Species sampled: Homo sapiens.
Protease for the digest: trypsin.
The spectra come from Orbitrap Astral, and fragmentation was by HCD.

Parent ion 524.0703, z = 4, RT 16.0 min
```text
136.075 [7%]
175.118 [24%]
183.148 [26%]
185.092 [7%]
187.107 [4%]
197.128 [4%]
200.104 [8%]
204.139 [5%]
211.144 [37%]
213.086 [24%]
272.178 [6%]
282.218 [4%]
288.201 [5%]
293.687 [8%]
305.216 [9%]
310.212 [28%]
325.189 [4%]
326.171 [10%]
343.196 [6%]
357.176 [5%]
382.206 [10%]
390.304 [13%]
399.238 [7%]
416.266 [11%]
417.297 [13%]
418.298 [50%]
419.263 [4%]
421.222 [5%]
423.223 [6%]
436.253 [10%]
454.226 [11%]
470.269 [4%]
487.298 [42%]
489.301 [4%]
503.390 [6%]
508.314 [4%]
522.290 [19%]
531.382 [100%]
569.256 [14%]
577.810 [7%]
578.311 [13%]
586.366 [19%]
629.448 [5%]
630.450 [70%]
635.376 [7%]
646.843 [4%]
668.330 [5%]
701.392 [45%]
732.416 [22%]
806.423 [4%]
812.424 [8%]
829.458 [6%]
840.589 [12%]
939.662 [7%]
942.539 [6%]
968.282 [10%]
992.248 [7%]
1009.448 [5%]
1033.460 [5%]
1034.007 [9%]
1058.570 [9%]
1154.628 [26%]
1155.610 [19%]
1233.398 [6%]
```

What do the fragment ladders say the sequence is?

Precursor: m/z 524.0703; charge: 4+; neutral mass: 2092.252 Da.

y series, read from the C-terminus, beginning at water plus a proton (19.018):
y1 175.118: +156.100 = R
y2 288.201: +113.083 = L/I
y3 416.266: +128.065 = Q
y4 487.298: +71.032 = A
y5 586.366: +99.068 = V
y6 701.392: +115.026 = D
y7 829.458: +128.066 = Q
y8 942.539: +113.081 = L/I
y10 1154.628: +212.089 = a gap that fits D + P (order open)
Delta (MH+ - last y): 938.63 = a stretch that the mass alone does not identify

b series read N-terminus first; origin at a proton (1.007):
b1 418.298: +417.291 = L/I with the terminal +304.21
b2 531.382: +113.084 = L/I
b3 630.450: +99.068 = V
b5 840.589: +210.139 = a gap that fits L/I + P (order open)
b6 939.662: +99.073 = V

From these steps alone: (+304.21)-LLV<210.139>V<212.089>LQDVAQLR. Any L could be I.

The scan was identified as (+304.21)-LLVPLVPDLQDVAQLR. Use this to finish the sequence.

PL accounts for the 210.139 gap (calc. 210.137).
PD accounts for the 212.089 gap (calc. 212.080).
Calculated mass 2092.258 Da; observed 2092.252 Da.

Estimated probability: 99%
Peak annotations:
- y1, 175.118
- y2, 288.201
- y3, 416.266
- y4, 487.298
- y5, 586.366
- y5(2+), 293.687
- y6, 701.392
- y7, 829.458
- y8, 942.539
- y10, 1154.628
- y10(2+), 577.810
- y13(2+), 732.416
- b1, 418.298
- b2, 531.382
- b3, 630.450
- b5, 840.589
- b6, 939.662
- y3-NH3, 399.238
- y4-NH3, 470.269
- y7-NH3, 812.424
- a1, 390.304
- a2, 503.390
- PL-CO internal, 183.148
- PD-CO internal, 185.092
- VP internal, 197.128
- AQ internal, 200.104
- PL internal, 211.144
- PD internal, 213.086
- LVP internal, 310.212
- PDL internal, 326.171
- DLQ internal, 357.176
- PDLQ internal, 454.226
- PLVPD internal, 522.290
- PDLQD internal, 569.256
- PLVPDL internal, 635.376
- intact tag, 305.216